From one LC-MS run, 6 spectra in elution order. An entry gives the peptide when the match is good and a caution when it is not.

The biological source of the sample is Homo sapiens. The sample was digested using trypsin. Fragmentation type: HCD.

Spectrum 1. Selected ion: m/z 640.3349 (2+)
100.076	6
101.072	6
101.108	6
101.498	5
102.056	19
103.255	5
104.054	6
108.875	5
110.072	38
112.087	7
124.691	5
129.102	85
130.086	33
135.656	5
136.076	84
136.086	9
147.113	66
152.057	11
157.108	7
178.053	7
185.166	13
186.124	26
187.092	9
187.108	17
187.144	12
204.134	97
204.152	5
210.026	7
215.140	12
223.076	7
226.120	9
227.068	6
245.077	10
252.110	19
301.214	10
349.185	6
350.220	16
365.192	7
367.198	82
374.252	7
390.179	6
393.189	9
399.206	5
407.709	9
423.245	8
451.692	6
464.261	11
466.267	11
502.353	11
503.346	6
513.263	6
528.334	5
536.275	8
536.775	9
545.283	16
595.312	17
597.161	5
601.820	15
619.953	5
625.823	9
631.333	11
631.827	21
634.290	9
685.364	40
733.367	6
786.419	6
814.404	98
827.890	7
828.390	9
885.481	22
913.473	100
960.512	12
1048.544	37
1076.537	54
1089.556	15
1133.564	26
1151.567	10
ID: RQITAN[+0.9840]EVYGK
P(correct): 95%
Other contenders: RQ[+0.9840]ITANEVYGK (5%)
The fragments leave the site open.
Calculated monoisotopic mass: 1278.6568 Da
Bonds covered: 5 of 10
Protein: Protein piccolo (PCLO, Q9Y6V0)
Precursor neutral mass: 1278.655 Da
Explained peaks (first sequence): y1 (147.113) | y2 (204.134) | y3 (367.198) | y4 (466.267) | y5 (595.312) | b6 (685.364) | b7 (814.404) | b7++ (407.709) | b8 (913.473) | b9 (1076.537) | b10 (1133.564) | y1-H2O (129.102) | y1-NH3 (130.086) | y2-H2O (186.124) | y2-NH3 (187.108) | a8 (885.481) | a9 (1048.544) | p-H2O++ (631.333) | p-NH3++ (631.827) | int IT-CO (187.144) | int IT (215.140) | int N[+0.9840]E-H2O (227.068) | int N[+0.9840]E (245.077) | immonium Q (101.072) | immonium K (101.108) | immonium E (102.056) | immonium R-NH3 (112.087) | immonium Y (136.076)

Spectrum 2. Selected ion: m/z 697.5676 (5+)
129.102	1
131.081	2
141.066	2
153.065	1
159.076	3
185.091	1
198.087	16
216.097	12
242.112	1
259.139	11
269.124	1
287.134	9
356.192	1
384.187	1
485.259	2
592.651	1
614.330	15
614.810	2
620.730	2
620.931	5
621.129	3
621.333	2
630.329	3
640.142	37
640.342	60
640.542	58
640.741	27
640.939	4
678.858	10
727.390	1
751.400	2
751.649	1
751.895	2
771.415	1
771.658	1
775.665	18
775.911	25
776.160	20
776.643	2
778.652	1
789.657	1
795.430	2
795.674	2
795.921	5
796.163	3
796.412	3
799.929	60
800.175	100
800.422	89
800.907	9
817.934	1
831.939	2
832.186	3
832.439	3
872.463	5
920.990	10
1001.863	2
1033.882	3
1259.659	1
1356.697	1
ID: ASGAPPGGQQRQGPPQKPPGPAGPTRQASQAGPVPR picked at isotope +1
P(correct): 60%
Other contenders: none found
Precursor neutral mass: 3482.802 Da (M+1 peak)
Explained peaks: y16++ (795.430) | y18++ (872.463) | y19++ (920.990) | y19+++ (614.330) | y31+++ (1033.882) | b2 (159.076) | b3 (216.097) | b4 (287.134) | b5 (384.187) | b2-H2O (141.066) | b3-H2O (198.087) | b4-H2O (269.124) | a2 (131.081) | a4 (259.139) | a5 (356.192)

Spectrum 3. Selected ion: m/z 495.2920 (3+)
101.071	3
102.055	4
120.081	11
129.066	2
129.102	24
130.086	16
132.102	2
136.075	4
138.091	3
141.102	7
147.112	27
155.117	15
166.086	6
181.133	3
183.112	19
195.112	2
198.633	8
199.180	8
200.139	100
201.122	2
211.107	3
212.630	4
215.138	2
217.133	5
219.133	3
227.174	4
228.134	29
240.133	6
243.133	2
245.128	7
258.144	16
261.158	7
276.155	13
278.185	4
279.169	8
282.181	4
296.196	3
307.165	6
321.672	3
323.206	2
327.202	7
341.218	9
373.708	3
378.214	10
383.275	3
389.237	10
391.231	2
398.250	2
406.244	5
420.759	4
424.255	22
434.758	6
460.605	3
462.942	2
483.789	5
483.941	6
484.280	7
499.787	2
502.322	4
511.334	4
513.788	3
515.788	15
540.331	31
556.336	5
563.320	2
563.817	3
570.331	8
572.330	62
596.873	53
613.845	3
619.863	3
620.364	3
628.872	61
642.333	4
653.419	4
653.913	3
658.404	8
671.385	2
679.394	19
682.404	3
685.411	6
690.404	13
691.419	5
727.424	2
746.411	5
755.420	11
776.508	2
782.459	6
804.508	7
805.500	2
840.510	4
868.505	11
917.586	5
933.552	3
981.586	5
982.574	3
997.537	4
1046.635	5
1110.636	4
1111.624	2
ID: NLILRQPM[+15.9949]ILEK
P(correct): 80%
Other contenders: NLILRQP[+15.9949]MILEK (15%)
The fragments leave the site open.
Protein: Elongation factor Tu, mitochondrial (TUFM, P49411)
Precursor neutral mass: 1482.854 Da
Explained peaks (first sequence): y1 (147.112) | y2 (276.155) | y3 (389.237) | y4 (502.322) | y6 (746.411) | y6++ (373.708) | y8++ (515.788) | y9++ (572.330) | y10++ (628.872) | y11++ (685.411) | b2 (228.134) | b3 (341.218) | y1-H2O (129.102) | y1-NH3 (130.086) | y2-H2O (258.144) | y8-CH4SO++ (483.789) | y9-CH4SO++ (540.331) | y9-H2O++ (563.320) | y9-NH3++ (563.817) | y10-CH4SO++ (596.873) | y10-H2O++ (619.863) | y10-NH3++ (620.364) | y11-CH4SO++ (653.419) | b2-NH3 (211.107) | b3-H2O (323.206) | a2 (200.139) | int LI-CO (199.180) | int LE-CO (215.138) | int LI (227.174) | int LE (243.133) | int ILR (383.275) | int LRQ (398.250) | int ILRQ (511.334) | immonium Q (101.071) | immonium E (102.055)

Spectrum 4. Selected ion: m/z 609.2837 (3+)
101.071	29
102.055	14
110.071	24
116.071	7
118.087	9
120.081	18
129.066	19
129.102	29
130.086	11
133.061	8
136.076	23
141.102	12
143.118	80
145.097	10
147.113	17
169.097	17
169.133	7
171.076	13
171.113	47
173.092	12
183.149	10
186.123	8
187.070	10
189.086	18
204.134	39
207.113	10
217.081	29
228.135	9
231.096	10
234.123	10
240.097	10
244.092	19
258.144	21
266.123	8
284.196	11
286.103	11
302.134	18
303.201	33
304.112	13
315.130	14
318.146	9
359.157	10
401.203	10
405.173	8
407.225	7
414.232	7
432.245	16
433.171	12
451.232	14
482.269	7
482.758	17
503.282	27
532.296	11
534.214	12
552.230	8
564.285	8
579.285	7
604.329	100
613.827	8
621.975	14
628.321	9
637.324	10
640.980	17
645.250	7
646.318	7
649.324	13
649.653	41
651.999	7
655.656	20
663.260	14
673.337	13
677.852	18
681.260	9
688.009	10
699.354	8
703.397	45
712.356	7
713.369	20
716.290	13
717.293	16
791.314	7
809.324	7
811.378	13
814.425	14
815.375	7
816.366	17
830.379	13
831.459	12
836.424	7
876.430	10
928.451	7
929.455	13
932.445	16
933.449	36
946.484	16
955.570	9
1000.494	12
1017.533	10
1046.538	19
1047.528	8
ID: TDSFTEQADQVTAEVGK
P(correct): 99%
Other contenders: none found
Calculated monoisotopic mass: 1824.8378 Da
Bonds covered: 13 of 16
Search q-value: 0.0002
Protein: Dihydropteridine reductase (QDPR, P09417)
Precursor neutral mass: 1824.829 Da
Explained peaks: y1 (147.113) | y2 (204.134) | y3 (303.201) | y4 (432.245) | y5 (503.282) | y6 (604.329) | y7 (703.397) | y8 (831.459) | y9 (946.484) | b2 (217.081) | b3 (304.112) | b5 (552.230) | b7 (809.324) | y1-H2O (129.102) | y1-NH3 (130.086) | y2-H2O (186.123) | y4-H2O (414.232) | y8-NH3 (814.425) | y8-H2O++ (407.225) | y9-NH3 (929.455) | y10-NH3 (1000.494) | y11-H2O++ (564.285) | b3-H2O (286.103) | b4-H2O (433.171) | b5-H2O (534.214) | b6-H2O (663.260) | b7-H2O (791.314) | a2 (189.086) | int TAE (302.134) | int QAD (315.130) | int TEQ (359.157) | int VTAE (401.203) | immonium Q (101.071) | immonium E (102.055) | immonium F (120.081)

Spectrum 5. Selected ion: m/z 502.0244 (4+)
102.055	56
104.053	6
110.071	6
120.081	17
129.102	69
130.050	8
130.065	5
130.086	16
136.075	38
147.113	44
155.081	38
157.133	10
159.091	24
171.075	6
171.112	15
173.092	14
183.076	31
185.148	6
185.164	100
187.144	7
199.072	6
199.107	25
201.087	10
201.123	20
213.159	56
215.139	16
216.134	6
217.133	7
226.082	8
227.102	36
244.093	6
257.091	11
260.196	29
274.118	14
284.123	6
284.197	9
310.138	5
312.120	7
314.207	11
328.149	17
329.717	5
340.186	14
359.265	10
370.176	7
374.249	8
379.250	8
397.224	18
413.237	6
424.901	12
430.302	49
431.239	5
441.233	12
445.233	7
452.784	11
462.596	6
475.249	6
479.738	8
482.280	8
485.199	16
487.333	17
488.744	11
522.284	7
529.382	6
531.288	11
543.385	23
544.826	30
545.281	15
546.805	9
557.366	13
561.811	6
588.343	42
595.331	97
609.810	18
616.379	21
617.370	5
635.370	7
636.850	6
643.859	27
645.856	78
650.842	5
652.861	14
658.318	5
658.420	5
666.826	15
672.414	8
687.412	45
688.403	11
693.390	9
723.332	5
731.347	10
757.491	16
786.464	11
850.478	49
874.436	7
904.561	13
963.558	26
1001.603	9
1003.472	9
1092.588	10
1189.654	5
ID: KSPAFRDSSLENEIAVLK picked at isotope +1
P(correct): 99%
Other contenders: none found
Calculated monoisotopic mass: 2003.0688 Da
Bonds covered: 12 of 17
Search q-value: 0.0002
Protein: Calcium/calmodulin-dependent protein kinase type 1G (CAMK1G, Q96NX5)
Precursor neutral mass: 2004.068 Da (M+1 peak)
Explained peaks: y1 (147.113) | y2 (260.196) | y3 (359.265) | y4 (430.302) | y5 (543.385) | y7 (786.464) | b2 (216.134) | b5 (531.288) | b8++ (445.233) | b9++ (488.744) | b10++ (545.281) | b11++ (609.810) | b12++ (666.826) | b13++ (731.347) | y1-H2O (129.102) | y1-NH3 (130.086) | y12-NH3++ (650.842) | b2-NH3 (199.107) | b9-H2O++ (479.738) | b12-NH3++ (658.318) | immonium E (102.055) | immonium F (120.081)

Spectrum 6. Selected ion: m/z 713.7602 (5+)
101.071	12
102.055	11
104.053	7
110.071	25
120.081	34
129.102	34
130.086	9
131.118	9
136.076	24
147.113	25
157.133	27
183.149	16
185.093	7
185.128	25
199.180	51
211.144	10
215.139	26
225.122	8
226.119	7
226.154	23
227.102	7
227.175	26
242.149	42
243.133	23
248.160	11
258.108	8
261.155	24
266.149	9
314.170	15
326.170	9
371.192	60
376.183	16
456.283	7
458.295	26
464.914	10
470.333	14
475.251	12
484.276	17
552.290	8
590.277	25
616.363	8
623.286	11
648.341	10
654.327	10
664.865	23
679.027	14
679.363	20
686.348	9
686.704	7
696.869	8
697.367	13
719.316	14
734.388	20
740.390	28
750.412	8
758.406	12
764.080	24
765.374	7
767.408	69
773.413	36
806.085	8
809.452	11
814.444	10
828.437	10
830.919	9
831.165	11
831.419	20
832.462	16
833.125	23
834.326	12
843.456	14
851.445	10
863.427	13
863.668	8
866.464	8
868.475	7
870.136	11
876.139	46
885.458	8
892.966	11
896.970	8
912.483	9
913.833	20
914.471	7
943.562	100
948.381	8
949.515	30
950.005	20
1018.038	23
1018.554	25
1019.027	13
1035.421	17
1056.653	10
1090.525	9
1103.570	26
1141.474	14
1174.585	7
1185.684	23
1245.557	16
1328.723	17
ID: LEAERFENLREIGNLLHPSVPISNDEDVDNK picked at isotope +2
P(correct): 98%
Other contenders: none found
Calculated monoisotopic mass: 3561.7700 Da
Bonds covered: 15 of 30
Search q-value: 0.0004
Protein: Serine--tRNA ligase, cytoplasmic (SARS1, P49591)
Precursor neutral mass: 3563.765 Da (M+2 peak)
Explained peaks: y1 (147.113) | y2 (261.155) | y3 (376.183) | y4 (475.251) | y5 (590.277) | y6 (719.316) | y8 (948.381) | y9 (1035.421) | y11 (1245.557) | y11++ (623.286) | b2 (243.133) | b3 (314.170) | b15++ (892.966) | b16++ (949.515) | b17++ (1018.038) | b17+++ (679.027) | b19+++ (740.390) | b20+++ (773.413) | b22+++ (843.456) | y1-H2O (129.102) | y1-NH3 (130.086) | b2-H2O (225.122) | a2 (215.139) | immonium E (102.055) | immonium H (110.071) | immonium F (120.081) | b17+++ isotope (679.363)